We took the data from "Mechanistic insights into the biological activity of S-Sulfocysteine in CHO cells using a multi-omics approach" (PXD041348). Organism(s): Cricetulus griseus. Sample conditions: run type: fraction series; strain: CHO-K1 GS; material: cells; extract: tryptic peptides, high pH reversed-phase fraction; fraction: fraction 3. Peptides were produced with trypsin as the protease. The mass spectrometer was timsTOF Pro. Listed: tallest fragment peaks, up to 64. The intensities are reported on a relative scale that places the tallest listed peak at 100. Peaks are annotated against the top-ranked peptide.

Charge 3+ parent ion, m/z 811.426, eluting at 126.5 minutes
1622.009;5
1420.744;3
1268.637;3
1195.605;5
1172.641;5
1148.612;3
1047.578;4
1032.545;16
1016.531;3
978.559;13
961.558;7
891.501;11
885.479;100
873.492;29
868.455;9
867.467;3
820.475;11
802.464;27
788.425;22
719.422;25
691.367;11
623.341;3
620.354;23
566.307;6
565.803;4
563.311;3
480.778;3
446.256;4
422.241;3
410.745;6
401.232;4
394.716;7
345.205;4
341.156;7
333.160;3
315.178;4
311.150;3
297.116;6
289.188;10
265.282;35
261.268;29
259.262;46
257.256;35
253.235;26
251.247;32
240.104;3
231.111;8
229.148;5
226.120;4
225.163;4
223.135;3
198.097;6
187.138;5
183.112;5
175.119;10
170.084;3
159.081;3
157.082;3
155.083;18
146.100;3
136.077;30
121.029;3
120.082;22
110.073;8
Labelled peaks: 120.082 is imm. F, 136.077 is imm. Y, 155.083 is int(PG), 175.119 is y1, 226.120 is int(PGA), 394.716 is y8 2+, 563.311 is y5, 620.354 is b3, 691.367 is y7, 719.422 is b4, 788.425 is y8, 802.464 is b5-H2O, 820.475 is b5, 867.467 is y9-H2O, 868.455 is y9-NH3, 873.492 is b6-H2O, 885.479 is y9, 891.501 is b6, 978.559 is b7, 1032.545 is y10, 1047.578 is b8-H2O, 1148.612 is b9-H2O, 1195.605 is y11
Candidate: (+304.21)-SLDVTASSTAYFPPGATLSSR, 99%
Molecular formula: C101[13C]7H171N25[15N]2O36 | Intensity explained: 53% | Stretches of unproven order: S1-D3, S8-A10, G15-A16, T17-S20